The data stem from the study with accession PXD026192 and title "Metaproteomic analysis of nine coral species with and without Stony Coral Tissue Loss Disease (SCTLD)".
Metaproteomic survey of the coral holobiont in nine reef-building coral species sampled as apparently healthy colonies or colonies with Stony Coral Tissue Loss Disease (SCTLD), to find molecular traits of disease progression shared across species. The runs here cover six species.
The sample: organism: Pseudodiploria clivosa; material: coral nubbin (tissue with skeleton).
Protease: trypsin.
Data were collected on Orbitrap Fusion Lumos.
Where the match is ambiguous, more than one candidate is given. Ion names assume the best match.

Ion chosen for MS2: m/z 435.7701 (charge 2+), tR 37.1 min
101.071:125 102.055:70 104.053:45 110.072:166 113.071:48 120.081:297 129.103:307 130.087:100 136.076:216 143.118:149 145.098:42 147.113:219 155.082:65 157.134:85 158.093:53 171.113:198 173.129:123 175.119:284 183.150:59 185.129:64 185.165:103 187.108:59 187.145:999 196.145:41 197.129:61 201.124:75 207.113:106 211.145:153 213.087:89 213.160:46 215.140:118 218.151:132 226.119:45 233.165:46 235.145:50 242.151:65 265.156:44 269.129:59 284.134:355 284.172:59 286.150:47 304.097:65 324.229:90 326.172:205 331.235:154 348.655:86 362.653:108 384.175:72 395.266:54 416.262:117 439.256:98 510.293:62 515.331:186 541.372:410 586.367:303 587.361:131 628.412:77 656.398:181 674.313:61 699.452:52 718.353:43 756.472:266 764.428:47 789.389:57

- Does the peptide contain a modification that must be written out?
  No, there is none to report.

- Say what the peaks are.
  147.11 is y1 +K, 218.15 is y2 +A, 331.24 is y3 +L, 541.37 is y5 +PL, 656.40 is y6 +D, 215.14 is b2 +TL, 129.10 is y1-H2O, 130.09 is y1-NH3, 201.12 is y2-NH3, 197.13 is b2-H2O, 187.15 is a2, 324.23 is int PLL, 326.17 is int LDP, 395.27 is int PLLA, 439.26 is int LDPL

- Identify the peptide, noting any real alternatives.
  1. TLDPLLAK, confident

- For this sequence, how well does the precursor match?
  Calculated m/z 435.7684 implies an error of +3.9 ppm.